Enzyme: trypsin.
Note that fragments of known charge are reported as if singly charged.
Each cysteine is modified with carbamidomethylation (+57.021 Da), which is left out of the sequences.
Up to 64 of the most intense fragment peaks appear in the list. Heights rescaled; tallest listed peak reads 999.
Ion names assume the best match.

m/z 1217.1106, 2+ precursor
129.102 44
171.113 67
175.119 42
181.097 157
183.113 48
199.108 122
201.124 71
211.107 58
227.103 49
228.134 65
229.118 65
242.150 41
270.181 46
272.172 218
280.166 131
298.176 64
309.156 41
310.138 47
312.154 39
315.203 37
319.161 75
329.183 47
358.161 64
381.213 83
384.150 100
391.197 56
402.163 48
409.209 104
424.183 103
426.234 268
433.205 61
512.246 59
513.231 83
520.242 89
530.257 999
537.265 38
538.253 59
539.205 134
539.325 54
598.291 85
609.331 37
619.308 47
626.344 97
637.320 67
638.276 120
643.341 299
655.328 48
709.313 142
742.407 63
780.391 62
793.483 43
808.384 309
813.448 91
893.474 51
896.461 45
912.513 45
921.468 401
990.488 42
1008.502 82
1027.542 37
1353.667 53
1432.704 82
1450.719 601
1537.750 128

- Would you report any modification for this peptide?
  No modification to report.

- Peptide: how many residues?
  The peptide has 23 residues.

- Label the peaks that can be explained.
  y_3+ 319.161
y_4+ 433.205
y_5+ 530.257
y_6+ 643.341
y_7+ 742.407
y_8+ 813.448
y_9+ 912.513
y_10+ 1027.542
y_13+ 1353.667
y_14+ 1450.719
y_15+ 1537.750
b_2+ 229.118
b_3+ 358.161
b_6+ 655.328
y_1-H2O+ 129.102
y_5-H2O+ 512.246
y_5-NH3+ 513.231
y_14-H2O+ 1432.704
b_2-H2O+ 211.107
b_5-H2O+ 538.253
b_6-H2O+ 637.320
a_2+ 201.124
internal VA 171.113
internal PT-H2O 181.097
internal PT 199.108
internal EP 227.103
internal VQ 228.134
internal QL 242.150
internal VAV 270.181
internal PTV-H2O 280.166
internal PTV 298.176
internal PPN 309.156
internal TVQ 329.183
internal PNGD 384.150
internal PPND 424.183
internal PTVQ 426.234
internal PPNDDV 638.276

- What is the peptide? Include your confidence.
  EVEPTVQLSPPNDDVAVIPNGDK
Probability correct: 99%
Also possible: none